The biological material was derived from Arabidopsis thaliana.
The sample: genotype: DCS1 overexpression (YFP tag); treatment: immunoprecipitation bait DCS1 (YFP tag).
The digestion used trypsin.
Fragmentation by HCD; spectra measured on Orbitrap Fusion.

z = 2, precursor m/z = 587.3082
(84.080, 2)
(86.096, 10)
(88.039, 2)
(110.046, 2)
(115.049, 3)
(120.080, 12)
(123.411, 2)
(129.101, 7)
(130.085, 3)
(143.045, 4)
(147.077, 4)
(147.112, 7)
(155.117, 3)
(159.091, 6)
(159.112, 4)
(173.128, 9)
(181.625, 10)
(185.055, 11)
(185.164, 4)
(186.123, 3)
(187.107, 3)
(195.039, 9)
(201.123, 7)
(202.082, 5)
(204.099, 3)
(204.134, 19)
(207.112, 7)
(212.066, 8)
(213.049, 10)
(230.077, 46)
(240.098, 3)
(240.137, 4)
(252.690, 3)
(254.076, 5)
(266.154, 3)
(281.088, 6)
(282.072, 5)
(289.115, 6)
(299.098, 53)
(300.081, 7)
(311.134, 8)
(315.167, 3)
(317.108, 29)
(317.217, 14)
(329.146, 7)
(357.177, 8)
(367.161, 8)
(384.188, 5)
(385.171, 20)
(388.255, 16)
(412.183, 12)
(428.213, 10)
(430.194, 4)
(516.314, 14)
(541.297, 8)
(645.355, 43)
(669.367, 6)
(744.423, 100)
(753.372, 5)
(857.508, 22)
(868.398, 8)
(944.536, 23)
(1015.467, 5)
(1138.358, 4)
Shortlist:
- DNSIVEQALGK (confident, 99%)
Mods: none
Formula: C49H84N14O19
Calculated mass: 1172.6037 Da
Error: -1.6 ppm
Bonds covered: 9 of 10
Species: Arabidopsis thaliana
Termini: one end was not made by the enzyme
Order taken from the database: D1-N2
Matched peaks:
y7	744.423
b3-H2O	299.098
b2	230.077
y6	645.355
b3	317.108
y9	944.536
y8	857.508
y2	204.134
y4	388.255
y5	516.314
y3	317.217
b4-H2O	412.183
imm L/I	86.096
b2-NH3	213.049
VEQA internal	428.213
SI-CO internal	173.128
b2-H2O	212.066
VEQ internal	357.177
EQA-H2O internal	311.134
y1-H2O	129.101
EQA internal	329.146
SI internal	201.123
y1	147.112
b3-NH3	300.081
a3	289.115
a2	202.082
b4	430.194
y2-NH3	187.107
NSI internal	315.167
y2-H2O	186.123
y1-NH3	130.085
a1	88.039
imm K-NH3	84.080